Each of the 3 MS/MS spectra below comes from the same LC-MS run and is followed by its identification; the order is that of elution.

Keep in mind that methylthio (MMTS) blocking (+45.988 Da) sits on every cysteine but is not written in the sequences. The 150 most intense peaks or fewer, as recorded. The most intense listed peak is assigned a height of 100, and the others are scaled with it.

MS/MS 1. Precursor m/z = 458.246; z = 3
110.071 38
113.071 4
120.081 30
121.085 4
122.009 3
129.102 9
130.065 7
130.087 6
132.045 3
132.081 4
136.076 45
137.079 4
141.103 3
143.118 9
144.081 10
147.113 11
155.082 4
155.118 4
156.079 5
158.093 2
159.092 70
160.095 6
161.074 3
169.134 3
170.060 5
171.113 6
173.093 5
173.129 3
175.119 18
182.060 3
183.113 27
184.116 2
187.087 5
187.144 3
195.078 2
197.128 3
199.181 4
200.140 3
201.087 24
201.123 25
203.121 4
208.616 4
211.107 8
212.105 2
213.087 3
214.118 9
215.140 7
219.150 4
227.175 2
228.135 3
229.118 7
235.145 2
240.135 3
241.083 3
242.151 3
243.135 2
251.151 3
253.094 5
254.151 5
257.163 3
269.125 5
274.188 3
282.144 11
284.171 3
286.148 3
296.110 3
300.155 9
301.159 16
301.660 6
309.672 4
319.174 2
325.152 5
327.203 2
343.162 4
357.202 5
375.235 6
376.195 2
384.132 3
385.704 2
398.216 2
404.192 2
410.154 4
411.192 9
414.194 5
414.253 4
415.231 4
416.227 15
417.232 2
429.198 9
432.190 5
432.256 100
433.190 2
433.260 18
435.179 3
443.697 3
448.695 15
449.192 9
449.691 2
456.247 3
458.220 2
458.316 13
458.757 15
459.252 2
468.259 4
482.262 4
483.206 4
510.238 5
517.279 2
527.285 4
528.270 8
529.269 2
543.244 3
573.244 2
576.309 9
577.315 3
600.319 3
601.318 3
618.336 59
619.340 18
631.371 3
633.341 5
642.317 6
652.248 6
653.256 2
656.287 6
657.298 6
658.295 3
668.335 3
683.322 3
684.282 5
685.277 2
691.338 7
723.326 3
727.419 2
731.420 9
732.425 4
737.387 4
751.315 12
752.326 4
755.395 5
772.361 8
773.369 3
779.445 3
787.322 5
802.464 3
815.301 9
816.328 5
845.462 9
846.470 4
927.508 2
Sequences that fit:
* EVAEVNLWGTVR: 0.99
Mods: none
Molecular formula: C61H97N17O19
Theoretical neutral mass: 1371.7147 Da
Species: Rattus norvegicus
Assignments:
432.256	y4
159.092	imm W
618.336	y5
201.123	a2
201.087	AE internal
175.119	y1
433.260	y4 M+1
619.340	y5 M+1
301.159	y5-NH3++
282.144	b3-H2O
429.198	b4
731.420	y6
300.155	b3
411.192	b4-H2O
214.118	VN internal
143.118	VA-CO internal
845.462	y7
528.270	b5
211.107	b2-H2O
229.118	b2
301.660	y5-NH3++ M+1
160.095	imm W M+1
375.235	y3
171.113	VA internal
325.152	EVN-H2O internal
173.093	AE-CO internal
755.395	b7
343.162	EVN internal
415.231	y4-NH3
846.470	y7 M+1
737.387	b7-H2O
309.672	y5++
732.425	y6 M+1
257.163	y2-NH3
274.188	y2
456.247	EVNL internal
200.140	NL-CO internal
228.135	NL internal
529.269	b5 M+1
927.508	y8-NH3
327.203	VNL internal
158.093	y1-NH3

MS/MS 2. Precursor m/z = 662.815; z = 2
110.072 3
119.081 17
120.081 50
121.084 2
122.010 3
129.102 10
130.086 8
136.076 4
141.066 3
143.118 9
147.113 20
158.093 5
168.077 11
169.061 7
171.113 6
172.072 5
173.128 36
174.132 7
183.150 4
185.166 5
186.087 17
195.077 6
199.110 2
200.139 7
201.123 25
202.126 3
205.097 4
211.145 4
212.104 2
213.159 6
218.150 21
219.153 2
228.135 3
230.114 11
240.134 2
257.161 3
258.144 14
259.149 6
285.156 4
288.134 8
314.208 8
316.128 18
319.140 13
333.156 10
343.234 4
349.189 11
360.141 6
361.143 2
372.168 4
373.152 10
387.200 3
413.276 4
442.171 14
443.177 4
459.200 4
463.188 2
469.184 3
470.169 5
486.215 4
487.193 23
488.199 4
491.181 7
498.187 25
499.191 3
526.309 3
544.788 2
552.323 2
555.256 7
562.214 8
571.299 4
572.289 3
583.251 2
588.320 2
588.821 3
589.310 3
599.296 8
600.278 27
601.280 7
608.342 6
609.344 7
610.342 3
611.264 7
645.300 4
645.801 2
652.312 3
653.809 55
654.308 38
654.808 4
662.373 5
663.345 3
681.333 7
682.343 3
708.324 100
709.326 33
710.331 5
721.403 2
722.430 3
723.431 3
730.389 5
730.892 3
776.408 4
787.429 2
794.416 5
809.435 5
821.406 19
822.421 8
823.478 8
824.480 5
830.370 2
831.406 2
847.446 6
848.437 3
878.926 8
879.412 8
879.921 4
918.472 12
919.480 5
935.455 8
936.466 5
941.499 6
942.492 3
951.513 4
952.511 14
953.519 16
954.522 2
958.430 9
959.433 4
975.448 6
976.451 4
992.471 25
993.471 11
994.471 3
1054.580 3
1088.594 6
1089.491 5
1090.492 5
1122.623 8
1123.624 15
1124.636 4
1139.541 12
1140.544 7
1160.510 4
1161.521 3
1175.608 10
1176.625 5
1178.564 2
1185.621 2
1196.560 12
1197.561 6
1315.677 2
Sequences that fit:
* QGFGNLPICMAK: 0.99
Mods: only the fixed ones
Molecular formula: C57H93N15O15S3
Theoretical neutral mass: 1323.6138 Da
Assignments:
708.324	y6
653.809	precursor-H2O++
120.081	imm F
654.308	precursor-H2O++ M+1
709.326	y6 M+1
600.278	b6-NH3
498.187	y4
201.123	y2-NH3
992.471	y9
487.193	b5-NH3
218.150	y2
147.113	y1
821.406	y7
316.128	b3-NH3
186.087	b2
319.140	FGN internal
1139.541	y10
1196.560	y11
168.077	b2-H2O
349.189	y3
993.471	y9 M+1
333.156	b3
373.152	b4-NH3
129.102	y1-H2O
958.430	b9-H2O
130.086	y1-NH3
562.214	PICMA internal
935.455	y8
599.296	b6-H2O
1140.544	y10 M+1
491.181	PICM internal
601.280	b6-NH3 M+1
169.061	b2-NH3
200.139	y2-H2O
1197.561	y11 M+1
360.141	PIC internal
975.448	y9-NH3
809.435	b8-H2O
710.331	y6 M+2
172.072	GN internal
158.093	a2
936.466	y8 M+1
488.199	b5-NH3 M+1
205.097	GF internal
1160.510	b11-H2O
285.156	GNL internal
654.808	precursor-H2O++ M+2
211.145	LP internal
959.433	b9-H2O M+1
976.451	y9-NH3 M+1
183.150	LP-CO internal
372.168	b4-H2O
202.126	y2-NH3 M+1
499.191	y4 M+1
994.471	y9 M+2
228.135	NL internal
1161.521	b11-H2O M+1
121.084	imm F M+1
219.153	y2 M+1
361.143	PIC internal M+1

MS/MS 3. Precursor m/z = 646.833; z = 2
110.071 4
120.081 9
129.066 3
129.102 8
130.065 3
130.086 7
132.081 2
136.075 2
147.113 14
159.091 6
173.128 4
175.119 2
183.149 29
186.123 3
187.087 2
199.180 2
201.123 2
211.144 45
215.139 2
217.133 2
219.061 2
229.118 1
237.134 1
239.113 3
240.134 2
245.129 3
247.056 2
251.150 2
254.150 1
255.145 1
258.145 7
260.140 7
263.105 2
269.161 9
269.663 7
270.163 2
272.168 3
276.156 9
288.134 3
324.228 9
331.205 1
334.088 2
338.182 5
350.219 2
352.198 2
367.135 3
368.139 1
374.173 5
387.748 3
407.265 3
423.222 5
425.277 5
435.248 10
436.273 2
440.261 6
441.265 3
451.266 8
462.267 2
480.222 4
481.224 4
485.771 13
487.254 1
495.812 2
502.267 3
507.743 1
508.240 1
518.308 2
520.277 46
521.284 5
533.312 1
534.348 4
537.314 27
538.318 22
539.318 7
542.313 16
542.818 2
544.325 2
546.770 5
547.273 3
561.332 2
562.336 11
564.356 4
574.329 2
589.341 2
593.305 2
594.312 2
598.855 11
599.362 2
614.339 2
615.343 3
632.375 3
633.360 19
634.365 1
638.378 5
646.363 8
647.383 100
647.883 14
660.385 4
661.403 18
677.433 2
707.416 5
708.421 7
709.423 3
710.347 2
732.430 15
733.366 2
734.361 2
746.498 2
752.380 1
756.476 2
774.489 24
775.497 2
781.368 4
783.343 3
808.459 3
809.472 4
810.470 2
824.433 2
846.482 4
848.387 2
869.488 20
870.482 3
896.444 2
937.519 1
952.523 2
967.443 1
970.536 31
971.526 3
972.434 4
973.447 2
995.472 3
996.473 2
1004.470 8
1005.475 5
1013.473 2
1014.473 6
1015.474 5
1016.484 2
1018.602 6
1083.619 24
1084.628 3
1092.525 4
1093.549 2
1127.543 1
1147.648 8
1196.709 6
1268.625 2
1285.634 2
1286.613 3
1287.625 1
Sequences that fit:
* SIPCSVAAFVPR: 0.90
Mods: only the fixed ones
Molecular formula: C57H93N15O15S2
Theoretical neutral mass: 1291.6417 Da
Species: Rattus norvegicus
Assignments:
120.081	imm F
546.770	y10++
846.482	y8
660.385	y6
1092.525	y10
173.128	a2
995.472	y9
547.273	y10++ M+1
272.168	y2
594.312	y11-H2O++
996.473	y9 M+1
175.119	y1
589.341	y5
518.308	y4
201.123	b2
255.145	y2-NH3

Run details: Taxon: Rattus norvegicus. Liver powder solubilised in 1% SDS, reduced with TCEP, alkylated with MMTS, SP4 cleanup, Lys-C/trypsin digestion, C18 desalting; 50 cm C18 nanoLC, 120 min gradient, Orbitrap Exploris 480 DDA with FAIMS (-40/-60 V). The enzyme used for digestion was trypsin. Peptides were fragmented with HCD and the spectra were recorded on Orbitrap Exploris 480.